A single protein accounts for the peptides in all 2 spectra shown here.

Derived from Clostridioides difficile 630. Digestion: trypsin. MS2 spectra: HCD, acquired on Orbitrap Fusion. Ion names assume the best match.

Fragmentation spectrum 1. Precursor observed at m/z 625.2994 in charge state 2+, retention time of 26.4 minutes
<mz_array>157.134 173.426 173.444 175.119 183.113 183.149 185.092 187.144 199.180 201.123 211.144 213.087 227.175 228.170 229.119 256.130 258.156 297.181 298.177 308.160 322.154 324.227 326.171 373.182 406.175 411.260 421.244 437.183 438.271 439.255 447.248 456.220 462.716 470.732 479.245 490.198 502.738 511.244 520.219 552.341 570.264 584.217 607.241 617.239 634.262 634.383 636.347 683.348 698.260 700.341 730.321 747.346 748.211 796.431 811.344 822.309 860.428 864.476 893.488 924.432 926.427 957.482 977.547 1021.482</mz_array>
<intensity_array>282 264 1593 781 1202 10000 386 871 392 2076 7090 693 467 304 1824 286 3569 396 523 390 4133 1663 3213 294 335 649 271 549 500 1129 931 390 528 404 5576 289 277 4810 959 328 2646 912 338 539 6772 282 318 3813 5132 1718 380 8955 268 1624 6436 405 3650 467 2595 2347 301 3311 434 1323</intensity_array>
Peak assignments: [(175.119, "y1+"), (322.154, "y2+"), (437.183, "y3+"), (584.217, "y4+"), (698.260, "y5+"), (811.344, "y6+"), (406.175, "y6++"), (924.432, "y7+"), (462.716, "y7++"), (1021.482, "y8+"), (511.244, "y8++"), (229.119, "b2+"), (326.171, "b3+"), (439.255, "b4+"), (552.341, "b5+"), (258.156, "y2-CH4SO+"), (373.182, "y3-CH4SO+"), (520.219, "y4-CH4SO+"), (634.262, "y5-CH4SO+"), (747.346, "y6-CH4SO+"), (860.428, "y7-CH4SO+"), (957.482, "y8-CH4SO+"), (479.245, "y8-CH4SO++"), (308.160, "b3-H2O+"), (421.244, "b4-H2O+"), (201.123, "a2+"), (298.177, "a3+"), (411.260, "a4+"), (324.227, "int PLL"), (438.271, "int PLLN"), (490.198, "int LNM[Oxidation]D")]
Ranking:
1. LDPLLNM[Oxidation]DM[Oxidation]R [high]

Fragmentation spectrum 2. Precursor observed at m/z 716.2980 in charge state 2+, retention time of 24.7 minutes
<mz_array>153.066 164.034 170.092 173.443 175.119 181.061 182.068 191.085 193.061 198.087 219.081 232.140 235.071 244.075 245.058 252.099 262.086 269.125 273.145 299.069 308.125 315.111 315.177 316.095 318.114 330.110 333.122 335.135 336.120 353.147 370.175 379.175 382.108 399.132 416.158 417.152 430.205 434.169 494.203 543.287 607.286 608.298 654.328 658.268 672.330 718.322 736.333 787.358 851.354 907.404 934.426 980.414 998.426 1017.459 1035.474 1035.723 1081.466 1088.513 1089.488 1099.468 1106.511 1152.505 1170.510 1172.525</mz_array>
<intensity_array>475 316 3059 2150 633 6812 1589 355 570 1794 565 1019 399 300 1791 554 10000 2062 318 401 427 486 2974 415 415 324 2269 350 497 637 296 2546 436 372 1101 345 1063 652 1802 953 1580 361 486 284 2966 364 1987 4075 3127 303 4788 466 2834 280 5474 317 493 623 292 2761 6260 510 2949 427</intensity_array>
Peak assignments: [(175.119, "y1+"), (232.140, "y2+"), (379.175, "y3+"), (494.203, "y4+"), (607.286, "y5+"), (736.333, "y6+"), (851.354, "y7+"), (998.426, "y8+"), (1099.468, "y9+"), (1170.510, "y10+"), (262.086, "b2+"), (333.122, "b3+"), (434.169, "b4+"), (315.177, "y3-CH4SO+"), (430.205, "y4-CH4SO+"), (543.287, "y5-CH4SO+"), (672.330, "y6-CH4SO+"), (718.322, "y6-H2O+"), (787.358, "y7-CH4SO+"), (934.426, "y8-CH4SO+"), (980.414, "y8-H2O+"), (1035.474, "y9-CH4SO+"), (1081.466, "y9-H2O+"), (1106.511, "y10-CH4SO+"), (1152.505, "y10-H2O+"), (198.087, "b2-CH4SO+"), (244.075, "b2-H2O+"), (245.058, "b2-NH3+"), (269.125, "b3-CH4SO+"), (315.111, "b3-H2O+"), (316.095, "b3-NH3+"), (416.158, "b4-H2O+"), (191.085, "int M[Oxidation]A-CO"), (219.081, "int M[Oxidation]A")]
Ranking:
1. NM[Oxidation]ATFDEIDM[Oxidation]GR [high]

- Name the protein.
  Nicotinate-nucleotide--dimethylbenzimidazole phosphoribosyltransferase (cobT, Q180T6).

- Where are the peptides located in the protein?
  LDPLLNMDMR (305-314), NMATFDEIDMGR (337-348).

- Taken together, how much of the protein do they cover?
  The sequence coverage is 22 of 348 residues, equal to 6%.